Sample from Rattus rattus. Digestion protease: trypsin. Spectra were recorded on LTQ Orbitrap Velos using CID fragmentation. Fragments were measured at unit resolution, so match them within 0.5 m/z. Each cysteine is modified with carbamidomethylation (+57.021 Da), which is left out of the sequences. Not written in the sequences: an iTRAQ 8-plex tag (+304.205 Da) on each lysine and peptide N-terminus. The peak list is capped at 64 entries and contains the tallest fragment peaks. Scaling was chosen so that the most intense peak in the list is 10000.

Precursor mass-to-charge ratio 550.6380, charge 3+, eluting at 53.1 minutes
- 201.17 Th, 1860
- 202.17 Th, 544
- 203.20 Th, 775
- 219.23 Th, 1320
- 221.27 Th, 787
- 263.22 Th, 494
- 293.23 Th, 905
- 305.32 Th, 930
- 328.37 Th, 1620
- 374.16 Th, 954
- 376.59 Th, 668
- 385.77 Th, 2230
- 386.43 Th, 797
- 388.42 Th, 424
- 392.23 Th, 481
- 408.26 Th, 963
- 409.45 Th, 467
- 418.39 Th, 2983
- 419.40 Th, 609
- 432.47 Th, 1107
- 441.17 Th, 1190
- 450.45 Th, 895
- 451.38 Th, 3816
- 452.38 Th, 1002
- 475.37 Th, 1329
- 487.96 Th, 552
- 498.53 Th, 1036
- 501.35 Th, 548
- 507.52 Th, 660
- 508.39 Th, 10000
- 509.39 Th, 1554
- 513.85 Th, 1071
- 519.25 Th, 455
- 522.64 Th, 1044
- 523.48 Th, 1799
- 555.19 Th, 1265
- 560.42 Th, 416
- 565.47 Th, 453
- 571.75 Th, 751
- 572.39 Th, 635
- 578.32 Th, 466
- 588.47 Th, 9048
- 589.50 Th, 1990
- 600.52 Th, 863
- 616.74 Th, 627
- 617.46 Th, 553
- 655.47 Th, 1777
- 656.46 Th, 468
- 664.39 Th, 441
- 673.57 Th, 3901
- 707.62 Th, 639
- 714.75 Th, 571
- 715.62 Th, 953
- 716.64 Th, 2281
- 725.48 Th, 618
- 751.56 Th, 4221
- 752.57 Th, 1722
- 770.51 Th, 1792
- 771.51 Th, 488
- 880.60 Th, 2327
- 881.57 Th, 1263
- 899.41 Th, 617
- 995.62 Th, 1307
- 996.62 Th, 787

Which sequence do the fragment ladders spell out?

From precursor m/z 550.6380 and charge 3+, the neutral mass comes to 1648.892 Da.

The y ladder begins at 19.018 (water plus a proton) and is read from the C-terminus:
y1 451.38: +432.36 = K(+304.21)
y2 508.39: +57.01 = G
y3 655.47: +147.08 = a mass that would fit F, or M(+15.99)
y4 770.51: +115.04 = D
y5 899.41: +128.90 = E
From the final y ion to the whole peptide (MH+): 750.49 = a gap, left open

b series, read from the N-terminus, starting from a proton (1.007):
b1 418.39: +417.38 = L/I with the terminal +304.21
b2 475.37: +56.98 = G
b4 751.56: +276.19 = a gap, perhaps E + F, or E + M(+15.99), or L/I + Y
b5 880.60: +129.04 = E
b6 995.62: +115.02 = D
Remainder from the last b ion to MH+ minus water: 636.27 = a gap, left open

The steps fix LG<276.19>ED<147.08>GK, where a mass stands for residues that they leave open. Leu and Ile weigh the same, so both are written L.

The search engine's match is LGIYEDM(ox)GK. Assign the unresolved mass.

IY weighs 276.147, for the gap of 276.19.
M(ox) weighs 147.035, for the gap of 147.08.
The peptide's calculated mass is 1648.896 Da.

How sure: 99%
Fragment annotation:
451.38 y1 +K
508.39 y2 +G
655.47 y3 +M(ox)
328.37 y3++
770.51 y4 +D
385.77 y4++
899.41 y5 +E
450.45 y5++
418.39 b1 +L
475.37 b2 +G
751.56 b4 +IY
880.60 b5 +E
995.62 b6 +D
498.53 b6++
600.52 b8++ +M(ox)G
560.42 a3
441.17 b5++ or y5-H2O++
588.47 b3 or y7++
419.40 b1 isotope
452.38 y1 isotope
509.39 y2 isotope
656.46 y3 isotope
752.57 b4 isotope
771.51 y4 isotope
881.57 b5 isotope
996.62 b6 isotope